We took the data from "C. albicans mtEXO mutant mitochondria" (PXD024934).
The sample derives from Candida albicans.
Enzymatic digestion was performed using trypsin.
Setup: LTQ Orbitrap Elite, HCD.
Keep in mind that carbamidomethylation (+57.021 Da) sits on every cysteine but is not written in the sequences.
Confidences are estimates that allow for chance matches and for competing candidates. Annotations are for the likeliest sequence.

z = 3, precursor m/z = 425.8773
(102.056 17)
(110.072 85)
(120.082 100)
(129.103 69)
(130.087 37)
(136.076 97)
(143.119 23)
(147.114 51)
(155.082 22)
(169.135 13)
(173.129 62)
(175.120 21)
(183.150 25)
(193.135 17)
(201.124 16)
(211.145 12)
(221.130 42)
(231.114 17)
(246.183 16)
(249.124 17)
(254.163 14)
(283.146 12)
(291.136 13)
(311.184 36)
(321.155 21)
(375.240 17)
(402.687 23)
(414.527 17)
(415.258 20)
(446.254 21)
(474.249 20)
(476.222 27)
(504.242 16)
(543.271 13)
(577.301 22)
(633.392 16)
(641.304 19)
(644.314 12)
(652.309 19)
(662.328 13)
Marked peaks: 147.114 (y1), 504.242 (y4), 641.304 (y5), 321.155 (y5 2+), 402.687 (y6 2+), 476.222 (y7 2+), 129.103 (y1-H2O), 130.087 (y1-NH3), 183.150 (int PL-CO), 211.145 (int PL), 102.056 (imm(E)), 110.072 (imm(H)), 120.082 (imm(F)), 136.076 (imm(Y))
Putative IDs:
  NPLFYHENNK, probability 0.99
Modifications: none
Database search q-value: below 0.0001
Source protein: Mitochondrial 37S ribosomal protein MRP51 (CAALFM_C204790CA, A0A1D8PH91)
Protein positions: 109-118
Taxon: Candida albicans
Residues whose order the peaks leave open: N1-L3, E7-N9